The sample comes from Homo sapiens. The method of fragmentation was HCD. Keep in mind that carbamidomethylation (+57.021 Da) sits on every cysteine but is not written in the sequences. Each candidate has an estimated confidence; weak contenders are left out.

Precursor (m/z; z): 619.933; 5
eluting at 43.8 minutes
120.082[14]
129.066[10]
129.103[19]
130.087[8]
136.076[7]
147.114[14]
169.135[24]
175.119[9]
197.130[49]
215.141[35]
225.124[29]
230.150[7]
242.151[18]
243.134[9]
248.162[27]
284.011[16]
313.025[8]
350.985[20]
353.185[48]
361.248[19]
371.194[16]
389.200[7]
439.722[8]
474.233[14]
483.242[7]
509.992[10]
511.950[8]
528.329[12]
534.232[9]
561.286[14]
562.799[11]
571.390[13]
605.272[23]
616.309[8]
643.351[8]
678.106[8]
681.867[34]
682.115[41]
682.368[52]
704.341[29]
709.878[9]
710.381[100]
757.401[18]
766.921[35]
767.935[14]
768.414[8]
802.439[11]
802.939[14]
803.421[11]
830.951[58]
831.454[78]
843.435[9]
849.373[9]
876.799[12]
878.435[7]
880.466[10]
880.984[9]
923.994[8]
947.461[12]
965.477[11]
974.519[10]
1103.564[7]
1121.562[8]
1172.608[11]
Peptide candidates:
1. ELQPVVSHQETSVGALGSLCRQFQRRL - good
Modified residues: only the fixed ones | Calculated monoisotopic mass: 3094.6094 Da | Bonds covered: 9 of 26 | Protein: Protein PIMREG (PIMREG, Q9BSJ6) | Residues: 28-54 | Neutral mass: 3094.629 Da | Residues whose order the peaks leave open: E1-L2, V5-H8, Q9-S12, L16-G17, S18-L27
Identified fragments: 120.082 [imm. F], 215.141 [a2+], 225.124 [b2-H2O+], 242.151 [int. GAL], 243.134 [b2+], 353.185 [b3-H2O+], 371.194 [b3+], 511.950 [y12+++], 616.309 [b11-NH3++], 682.368 [y10++], 802.939 [y13++], 831.454 [y14++], 876.799 [y23+++], 880.984 [y15++], 1103.564 [y19++]